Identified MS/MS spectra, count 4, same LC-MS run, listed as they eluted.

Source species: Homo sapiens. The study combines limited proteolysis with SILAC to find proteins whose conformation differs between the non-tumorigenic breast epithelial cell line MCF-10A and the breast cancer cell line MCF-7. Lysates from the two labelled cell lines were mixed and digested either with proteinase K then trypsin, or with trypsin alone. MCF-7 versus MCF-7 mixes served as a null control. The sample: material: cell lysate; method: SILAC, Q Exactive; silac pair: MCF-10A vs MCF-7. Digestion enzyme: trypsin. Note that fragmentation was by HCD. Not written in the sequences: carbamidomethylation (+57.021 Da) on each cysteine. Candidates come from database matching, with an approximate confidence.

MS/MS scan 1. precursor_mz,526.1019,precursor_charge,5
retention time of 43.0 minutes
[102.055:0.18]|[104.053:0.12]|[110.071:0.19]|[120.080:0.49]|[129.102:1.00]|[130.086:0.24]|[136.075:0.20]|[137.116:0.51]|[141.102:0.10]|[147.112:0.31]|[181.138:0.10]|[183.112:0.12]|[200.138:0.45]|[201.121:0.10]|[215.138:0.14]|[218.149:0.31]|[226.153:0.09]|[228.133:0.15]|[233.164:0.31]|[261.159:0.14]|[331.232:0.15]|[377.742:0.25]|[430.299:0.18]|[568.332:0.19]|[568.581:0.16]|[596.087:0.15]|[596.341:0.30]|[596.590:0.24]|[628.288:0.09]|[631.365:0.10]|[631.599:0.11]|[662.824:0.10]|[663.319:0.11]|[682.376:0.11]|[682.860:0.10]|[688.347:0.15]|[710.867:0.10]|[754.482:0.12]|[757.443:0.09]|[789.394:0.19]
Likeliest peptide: NLEPKYKELGEKLSKDPNIVIAK
Confidence: strong, 90%
Molecular formula: C119H200N30O36
Theoretical neutral mass: 2625.4742 Da
Intensity explained: 45%
Source protein: Protein disulfide-isomerase A3 (PDIA3, P30101)
Species: Homo sapiens
Labelled peaks: {"y1": 147.11, "y2": 218.15, "y3": 331.23, "y4": 430.30, "y7": 754.48, "y7++": 377.74, "y20+++": 757.44, "b2": 228.13, "y1-H2O": 129.10, "y1-NH3": 130.09, "y2-NH3": 201.12, "a2": 200.14, "imm(E)": 102.06, "imm(Y)": 136.08}

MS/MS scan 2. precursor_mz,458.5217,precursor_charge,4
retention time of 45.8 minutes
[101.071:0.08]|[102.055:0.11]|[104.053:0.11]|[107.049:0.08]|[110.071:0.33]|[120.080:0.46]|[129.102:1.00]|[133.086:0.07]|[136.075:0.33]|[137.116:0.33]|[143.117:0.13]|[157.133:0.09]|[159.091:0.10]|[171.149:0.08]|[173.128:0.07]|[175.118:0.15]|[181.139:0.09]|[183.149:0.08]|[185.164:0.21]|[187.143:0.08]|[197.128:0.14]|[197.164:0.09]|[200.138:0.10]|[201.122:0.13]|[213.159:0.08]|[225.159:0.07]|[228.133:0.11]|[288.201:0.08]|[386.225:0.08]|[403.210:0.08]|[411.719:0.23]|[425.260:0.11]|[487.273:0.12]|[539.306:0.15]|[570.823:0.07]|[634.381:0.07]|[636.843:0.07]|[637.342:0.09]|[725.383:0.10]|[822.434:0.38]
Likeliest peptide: KLVAEKLNIPWNHIR
Confidence: strong, 90%
Molecular formula: C85H139N25O20
Theoretical neutral mass: 1830.0628 Da
Intensity explained: 30%
Source protein: L-aminoadipate-semialdehyde dehydrogenase-phosphopantetheinyl transferase (AASDHPPT, Q9NRN7)
Species: Homo sapiens
Labelled peaks: {"y1": 175.12, "y2": 288.20, "y3": 425.26, "y4": 539.31, "y5": 725.38, "y6": 822.43, "y6++": 411.72, "y6-NH3++": 403.21, "b2-NH3": 225.16, "imm(E)": 102.06, "imm(H)": 110.07, "imm(W)": 159.09}

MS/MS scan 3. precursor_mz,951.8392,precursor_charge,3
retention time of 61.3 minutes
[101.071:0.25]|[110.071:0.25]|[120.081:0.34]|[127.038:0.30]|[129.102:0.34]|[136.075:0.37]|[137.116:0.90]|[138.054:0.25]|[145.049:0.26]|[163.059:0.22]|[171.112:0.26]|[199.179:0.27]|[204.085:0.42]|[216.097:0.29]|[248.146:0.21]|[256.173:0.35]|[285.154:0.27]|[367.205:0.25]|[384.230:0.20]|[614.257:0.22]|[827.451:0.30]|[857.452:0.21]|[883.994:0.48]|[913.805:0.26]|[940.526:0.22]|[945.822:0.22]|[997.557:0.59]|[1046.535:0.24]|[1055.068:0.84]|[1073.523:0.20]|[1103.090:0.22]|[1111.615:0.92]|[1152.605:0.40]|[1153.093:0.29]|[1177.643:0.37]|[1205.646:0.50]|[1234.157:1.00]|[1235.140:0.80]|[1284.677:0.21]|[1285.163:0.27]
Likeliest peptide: IGNTGGMLDNILASKLYRPGSVAYVSR picked at isotope +1
Confidence: strong, 90%
Molecular formula: C125H206N36O38S
Theoretical neutral mass: 2851.5014 Da
Intensity explained: 47%
Source protein: ATP-citrate synthase (ACLY, P53396)
Species: Homo sapiens
Labelled peaks: {"y15++": 827.45, "y16++": 883.99, "y18++": 997.56, "y19++": 1055.07, "y20++": 1111.62, "y22++": 1205.65, "y23++": 1234.16, "y24++": 1284.68, "y26+++": 913.81, "b2": 171.11, "b3": 285.15, "y20-NH3++": 1103.09, "b7-NH3": 614.26, "parent-NH3+++": 945.82, "internal NT": 216.10, "imm(Y)": 136.08}

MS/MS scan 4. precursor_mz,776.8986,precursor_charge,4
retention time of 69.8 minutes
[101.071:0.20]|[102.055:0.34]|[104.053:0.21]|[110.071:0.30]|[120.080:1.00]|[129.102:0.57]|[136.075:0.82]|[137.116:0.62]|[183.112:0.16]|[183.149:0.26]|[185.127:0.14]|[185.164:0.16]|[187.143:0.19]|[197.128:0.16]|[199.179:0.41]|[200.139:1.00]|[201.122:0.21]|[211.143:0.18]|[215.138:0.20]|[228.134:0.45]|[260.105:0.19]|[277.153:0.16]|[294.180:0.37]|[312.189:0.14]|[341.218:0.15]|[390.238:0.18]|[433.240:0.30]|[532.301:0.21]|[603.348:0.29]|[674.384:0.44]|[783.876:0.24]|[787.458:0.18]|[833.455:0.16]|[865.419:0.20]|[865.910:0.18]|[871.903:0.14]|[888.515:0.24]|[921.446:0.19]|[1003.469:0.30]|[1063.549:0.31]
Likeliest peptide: AEASQLGHKVSQMAQYFEPLTLAAVGAASK picked at isotope +1
Confidence: strong, 90%
Molecular formula: C137H219N37O43S
Theoretical neutral mass: 3102.5808 Da
Intensity explained: 68%
Source protein: Talin-1 (TLN1, Q9Y490)
Species: Homo sapiens
Labelled peaks: {"y5": 433.24, "y6": 532.30, "y7": 603.35, "y8": 674.38, "y9": 787.46, "y10": 888.52, "y16++": 833.46, "b15++": 783.88, "b16++": 865.42, "b18++": 1003.47, "y1-H2O": 129.10, "internal PL-CO": 183.15, "internal LA": 185.13, "internal LT-CO": 187.14, "internal LT-H2O": 197.13, "internal PL": 211.14, "internal LT": 215.14, "internal AVG": 228.13, "internal QM": 260.11, "internal PLT-H2O": 294.18, "internal PLT": 312.19, "imm(Q)": 101.07, "imm(E)": 102.06, "imm(M)": 104.05, "imm(H)": 110.07, "imm(F)": 120.08, "imm(Y)": 136.08}